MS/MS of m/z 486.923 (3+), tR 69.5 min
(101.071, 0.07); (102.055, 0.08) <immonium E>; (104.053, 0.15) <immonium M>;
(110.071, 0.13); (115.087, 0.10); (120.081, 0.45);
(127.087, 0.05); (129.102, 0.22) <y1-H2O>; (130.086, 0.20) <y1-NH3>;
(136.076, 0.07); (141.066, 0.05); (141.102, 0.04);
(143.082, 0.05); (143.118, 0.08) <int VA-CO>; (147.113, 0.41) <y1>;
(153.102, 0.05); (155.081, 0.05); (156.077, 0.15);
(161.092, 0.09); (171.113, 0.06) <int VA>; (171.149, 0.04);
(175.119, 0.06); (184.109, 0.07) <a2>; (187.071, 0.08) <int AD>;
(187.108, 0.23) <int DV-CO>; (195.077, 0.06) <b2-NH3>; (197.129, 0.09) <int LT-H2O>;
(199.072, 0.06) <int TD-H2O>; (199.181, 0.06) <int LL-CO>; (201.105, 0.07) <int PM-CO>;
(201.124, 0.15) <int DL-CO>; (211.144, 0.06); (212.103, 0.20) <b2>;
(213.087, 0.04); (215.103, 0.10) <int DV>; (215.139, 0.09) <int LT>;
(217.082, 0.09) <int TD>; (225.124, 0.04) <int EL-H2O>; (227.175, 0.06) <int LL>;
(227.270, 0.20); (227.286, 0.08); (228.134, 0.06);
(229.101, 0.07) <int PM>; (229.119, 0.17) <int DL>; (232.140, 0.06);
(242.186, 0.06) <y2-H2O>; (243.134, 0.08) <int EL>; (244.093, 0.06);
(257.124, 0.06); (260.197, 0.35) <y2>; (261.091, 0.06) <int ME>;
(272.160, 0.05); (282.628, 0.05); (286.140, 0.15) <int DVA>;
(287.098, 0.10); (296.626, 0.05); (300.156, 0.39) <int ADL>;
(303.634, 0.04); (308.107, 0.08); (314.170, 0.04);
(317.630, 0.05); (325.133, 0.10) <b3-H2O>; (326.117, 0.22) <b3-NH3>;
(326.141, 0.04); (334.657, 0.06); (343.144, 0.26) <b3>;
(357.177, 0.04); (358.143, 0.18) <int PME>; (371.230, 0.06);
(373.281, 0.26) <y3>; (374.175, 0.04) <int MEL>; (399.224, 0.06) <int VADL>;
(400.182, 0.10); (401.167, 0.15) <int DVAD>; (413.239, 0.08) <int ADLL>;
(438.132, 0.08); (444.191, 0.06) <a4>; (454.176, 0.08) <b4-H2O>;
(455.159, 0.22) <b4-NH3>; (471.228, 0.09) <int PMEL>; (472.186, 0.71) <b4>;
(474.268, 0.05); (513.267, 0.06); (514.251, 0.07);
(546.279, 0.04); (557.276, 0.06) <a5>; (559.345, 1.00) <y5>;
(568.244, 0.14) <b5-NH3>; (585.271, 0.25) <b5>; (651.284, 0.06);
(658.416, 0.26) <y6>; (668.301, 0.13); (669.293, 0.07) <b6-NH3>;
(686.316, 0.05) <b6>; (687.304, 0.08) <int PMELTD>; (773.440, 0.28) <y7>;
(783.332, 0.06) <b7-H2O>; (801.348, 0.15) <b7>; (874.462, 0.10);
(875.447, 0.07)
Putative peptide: NPMELTDVADLLK
Certainty: 99%
Modified residues: none
Monoisotopic mass: 1457.7436 Da
Explained intensity: 72%
Bonds covered: 10 of 12
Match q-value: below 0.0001
Precursor neutral mass: 1457.747 Da
Stretches of unproven order: N1-P2, A9-D10

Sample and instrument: Protein digestion was performed with trypsin. Fragmentation method: HCD.